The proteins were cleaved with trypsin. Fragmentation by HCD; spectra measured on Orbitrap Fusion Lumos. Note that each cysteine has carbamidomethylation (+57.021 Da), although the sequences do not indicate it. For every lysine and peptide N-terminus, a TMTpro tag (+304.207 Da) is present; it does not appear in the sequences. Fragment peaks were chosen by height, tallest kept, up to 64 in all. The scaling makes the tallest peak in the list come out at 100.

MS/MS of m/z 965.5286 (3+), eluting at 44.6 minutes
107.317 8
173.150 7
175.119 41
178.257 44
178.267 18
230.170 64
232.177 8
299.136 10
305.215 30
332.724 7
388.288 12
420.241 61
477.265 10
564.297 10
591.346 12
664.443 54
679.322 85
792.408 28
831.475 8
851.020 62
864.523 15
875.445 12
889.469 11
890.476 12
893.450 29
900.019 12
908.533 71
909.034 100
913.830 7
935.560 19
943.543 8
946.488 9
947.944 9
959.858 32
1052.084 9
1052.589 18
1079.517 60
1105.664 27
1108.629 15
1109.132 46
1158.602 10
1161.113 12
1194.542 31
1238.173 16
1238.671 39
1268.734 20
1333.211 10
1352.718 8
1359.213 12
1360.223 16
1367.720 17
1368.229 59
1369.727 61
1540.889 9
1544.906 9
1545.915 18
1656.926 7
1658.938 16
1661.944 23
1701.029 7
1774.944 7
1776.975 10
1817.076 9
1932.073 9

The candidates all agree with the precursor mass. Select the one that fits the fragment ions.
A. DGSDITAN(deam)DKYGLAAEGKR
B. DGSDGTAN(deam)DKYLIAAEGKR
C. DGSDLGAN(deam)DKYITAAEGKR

A fits best.

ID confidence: 0.99
Peak assignments: 175.119 = y1; 664.443 = y3; 332.724 = y3++; 864.523 = y5; 935.560 = y6; 1105.664 = y8; 1268.734 = y9; 1701.029 = y10; 851.020 = y10++; 908.533 = y11++; 1052.084 = y14++; 1108.629 = y15++; 1238.173 = y18++; 420.241 = b1; 477.265 = b2; 564.297 = b3; 679.322 = b4; 792.408 = b5; 893.450 = b6; 1079.517 = b8; 1194.542 = b9; 900.019 = y11-NH3++; 875.445 = b6-H2O; 946.488 = b7-H2O; 959.858 = prec-NH3+++; 305.215 = cleaved tag; 909.034 = y11++ isotope; 1052.589 = y14++ isotope; 1238.671 = y18++ isotope